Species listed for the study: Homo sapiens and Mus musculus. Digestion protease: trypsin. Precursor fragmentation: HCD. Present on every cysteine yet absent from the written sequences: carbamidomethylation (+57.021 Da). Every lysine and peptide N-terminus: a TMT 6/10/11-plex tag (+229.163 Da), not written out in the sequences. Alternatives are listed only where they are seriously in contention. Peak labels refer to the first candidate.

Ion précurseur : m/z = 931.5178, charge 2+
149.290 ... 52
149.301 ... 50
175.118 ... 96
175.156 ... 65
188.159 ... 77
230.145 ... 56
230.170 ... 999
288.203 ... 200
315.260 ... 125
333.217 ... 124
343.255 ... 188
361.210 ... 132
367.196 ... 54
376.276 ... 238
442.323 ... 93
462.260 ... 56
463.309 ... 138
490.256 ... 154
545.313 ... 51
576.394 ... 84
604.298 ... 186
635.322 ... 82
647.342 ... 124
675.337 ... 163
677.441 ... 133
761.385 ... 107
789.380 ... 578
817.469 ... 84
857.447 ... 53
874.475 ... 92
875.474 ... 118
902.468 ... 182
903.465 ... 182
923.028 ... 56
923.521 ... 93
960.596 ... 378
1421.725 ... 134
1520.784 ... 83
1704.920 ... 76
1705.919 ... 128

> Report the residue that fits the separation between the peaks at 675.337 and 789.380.
The two peaks differ by 114.043; this matches asparagine (N), residue mass 114.043.

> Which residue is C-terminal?
Lysine [K].

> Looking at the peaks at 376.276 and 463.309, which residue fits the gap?
The gap is 87.033, which matches serine (S), residue mass 87.032.

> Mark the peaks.
cleaved tag = 230.170; a1 = 333.217; b1 = 361.210; y1 = 376.276; a2 = 462.260; y2 = 463.309; b2 = 490.256; y3 = 576.394; b3 = 604.298; a4 = 647.342; b4 = 675.337; y4 = 677.441; a5 = 761.385; b5 = 789.380; a6 = 874.475; b6 = 902.468; b6 M+1 = 903.465; y7 = 960.596

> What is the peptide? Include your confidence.
MENANIPSVTLSK
Conf.: very likely, 90%

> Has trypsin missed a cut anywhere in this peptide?
None were missed.